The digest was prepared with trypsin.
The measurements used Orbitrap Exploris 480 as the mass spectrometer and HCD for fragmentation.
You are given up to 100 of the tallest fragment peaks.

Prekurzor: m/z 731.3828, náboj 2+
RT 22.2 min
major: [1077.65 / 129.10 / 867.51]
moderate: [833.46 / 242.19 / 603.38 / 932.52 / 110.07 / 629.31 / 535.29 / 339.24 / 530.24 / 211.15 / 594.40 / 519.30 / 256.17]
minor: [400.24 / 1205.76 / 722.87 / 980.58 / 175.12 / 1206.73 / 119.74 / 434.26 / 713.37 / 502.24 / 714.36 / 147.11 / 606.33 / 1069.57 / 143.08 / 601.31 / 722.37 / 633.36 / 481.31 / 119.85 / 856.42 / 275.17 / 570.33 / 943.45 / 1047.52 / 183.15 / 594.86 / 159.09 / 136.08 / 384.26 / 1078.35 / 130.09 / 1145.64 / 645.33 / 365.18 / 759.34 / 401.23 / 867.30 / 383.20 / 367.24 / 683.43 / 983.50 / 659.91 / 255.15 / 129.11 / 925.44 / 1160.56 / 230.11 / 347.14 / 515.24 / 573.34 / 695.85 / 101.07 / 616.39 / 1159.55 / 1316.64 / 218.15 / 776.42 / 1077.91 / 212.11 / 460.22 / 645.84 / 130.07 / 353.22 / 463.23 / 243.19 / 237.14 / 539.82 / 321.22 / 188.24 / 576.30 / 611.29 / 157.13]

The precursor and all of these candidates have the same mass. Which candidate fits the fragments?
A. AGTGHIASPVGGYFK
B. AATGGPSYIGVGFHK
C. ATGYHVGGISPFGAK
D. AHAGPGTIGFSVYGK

Choice C, ATGYHVGGISPFGAK. In terms of matched b and y ions, the counts are 3 for A, 3 for B, 17 for C and 2 for D.

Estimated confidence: 99%
Fragment ions: y1-H2O (129.10) | y9 (833.46) | y10 (932.52) | imm. H (110.07) | b6 (629.31) | y11 2+ (535.29) | b5 (530.24) | y5 (519.30) | prec-NH3 2+ (722.87) | a5 (502.24) | y1 (147.11) | y6 (606.33) | y11 (1069.57) | a6 (601.31) | prec-H2O 2+ (722.37) | b9 (856.42) | y3 (275.17) | b10 (943.45) | imm. Y (136.08) | y1-NH3 (130.09) | y13 2+ (645.33) | b10-H2O (925.44) | b3 (230.11) | y14 2+ (695.85) | y2 (218.15) | y8 (776.42) | b3-H2O (212.11) | b10-H2O 2+ (463.23) | b6-H2O (611.29)
Probable second peptide in the scan: AAIKPIPSIAVPQR (2+), giving b2 (143.08) | y1 (175.12) | b3 (256.17) | b4 (384.26) | b5 (481.31) | y5 (570.33) | b6 (594.40) | y8 (867.51) | y10 (1077.65)